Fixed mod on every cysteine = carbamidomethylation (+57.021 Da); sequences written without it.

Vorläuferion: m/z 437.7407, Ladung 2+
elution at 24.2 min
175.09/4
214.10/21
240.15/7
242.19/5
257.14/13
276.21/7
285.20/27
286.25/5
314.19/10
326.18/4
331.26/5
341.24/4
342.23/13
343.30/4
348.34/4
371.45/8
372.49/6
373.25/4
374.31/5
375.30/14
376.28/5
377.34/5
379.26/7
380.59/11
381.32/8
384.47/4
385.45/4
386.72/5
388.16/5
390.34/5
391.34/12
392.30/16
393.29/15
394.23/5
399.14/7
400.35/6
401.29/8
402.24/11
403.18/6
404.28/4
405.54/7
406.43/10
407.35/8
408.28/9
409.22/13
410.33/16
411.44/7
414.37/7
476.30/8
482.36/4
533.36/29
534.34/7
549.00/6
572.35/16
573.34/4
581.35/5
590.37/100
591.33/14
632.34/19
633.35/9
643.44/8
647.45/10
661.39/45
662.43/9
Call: GGVAGGTVTR (high)
Formula: C35H63N13O13
Calculated mass: 873.4668 Da
Bond coverage: 7 of 9
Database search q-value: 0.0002
Protein: protein-synthesizing GTPase (TCDM_05764, V5DEC0)
Assigned peaks: 175.09: y1 | 214.10: b3 | 257.14: a4 | 276.21: y2 | 285.20: b4 | 314.19: a5 | 342.23: b5 | 375.30: y3 | 376.28: y3 M+1 | 476.30: y4 | 482.36: b7-H2O | 533.36: y5 | 534.34: y5 M+1 | 572.35: y6-H2O | 581.35: b8-H2O | 590.37: y6 | 591.33: y6 M+1 | 643.44: y7-H2O | 661.39: y7 | 662.43: y7 M+1

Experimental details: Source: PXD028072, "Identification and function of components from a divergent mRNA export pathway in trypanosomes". The material is from Trypanosoma cruzi Dm28c. Recorded for this sample: strain: Dm28c; genotype: wild type. Protein digestion was performed with trypsin. Acquired on LTQ Orbitrap XL ETD. Fragment masses are of low resolution, good to about 0.5 m/z.